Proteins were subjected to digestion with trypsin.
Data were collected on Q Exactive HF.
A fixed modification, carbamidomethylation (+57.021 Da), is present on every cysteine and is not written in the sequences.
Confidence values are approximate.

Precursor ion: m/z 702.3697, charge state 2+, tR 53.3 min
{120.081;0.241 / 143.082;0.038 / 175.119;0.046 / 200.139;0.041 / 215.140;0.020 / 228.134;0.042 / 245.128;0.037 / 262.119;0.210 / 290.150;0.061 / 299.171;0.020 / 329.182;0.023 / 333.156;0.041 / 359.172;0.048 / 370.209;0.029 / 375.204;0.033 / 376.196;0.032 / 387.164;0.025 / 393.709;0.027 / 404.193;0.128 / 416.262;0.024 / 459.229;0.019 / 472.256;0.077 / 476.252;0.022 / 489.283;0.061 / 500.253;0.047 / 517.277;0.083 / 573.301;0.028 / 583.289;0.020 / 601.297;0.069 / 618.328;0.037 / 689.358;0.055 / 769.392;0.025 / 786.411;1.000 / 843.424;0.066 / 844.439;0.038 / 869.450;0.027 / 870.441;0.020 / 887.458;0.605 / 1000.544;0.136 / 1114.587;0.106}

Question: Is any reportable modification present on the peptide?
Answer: Modifications to report: none.

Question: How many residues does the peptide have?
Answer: A total of 13 residues.

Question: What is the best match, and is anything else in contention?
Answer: AAFNITPGSEQIR
Probability correct: 99%
Competing matches: n/a

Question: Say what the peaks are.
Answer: [(175.12, "y(1)"), (416.26, "y(3)"), (689.36, "y(6)"), (786.41, "y(7)"), (393.71, "y(7)^2+"), (887.46, "y(8)"), (1000.54, "y(9)"), (1114.59, "y(10)"), (143.08, "b(2)"), (290.15, "b(3)"), (404.19, "b(4)"), (517.28, "b(5)"), (618.33, "b(6)"), (769.39, "y(7)-NH3"), (869.45, "y(8)-H2O"), (387.16, "b(4)-NH3"), (500.25, "b(5)-NH3"), (601.30, "b(6)-NH3"), (376.20, "a(4)"), (489.28, "a(5)"), (200.14, "internal-NI-CO"), (215.14, "internal-IT"), (228.13, "internal-NI"), (262.12, "internal-FN"), (329.18, "internal-NIT"), (333.16, "internal-AFN"), (375.20, "internal-FNI"), (476.25, "internal-FNIT"), (120.08, "Imm-F")]

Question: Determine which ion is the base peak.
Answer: m/z 786.411 corresponds to y(7), i.e. the last 7 residues (PGSEQIR), charge 1+.

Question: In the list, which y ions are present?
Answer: y1, y3, y6, y7, y8, y9 and y10.

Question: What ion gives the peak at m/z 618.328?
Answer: m/z 618.328 is assigned as b(6), that is, the first 6 residues (AAFNIT), charge 1+.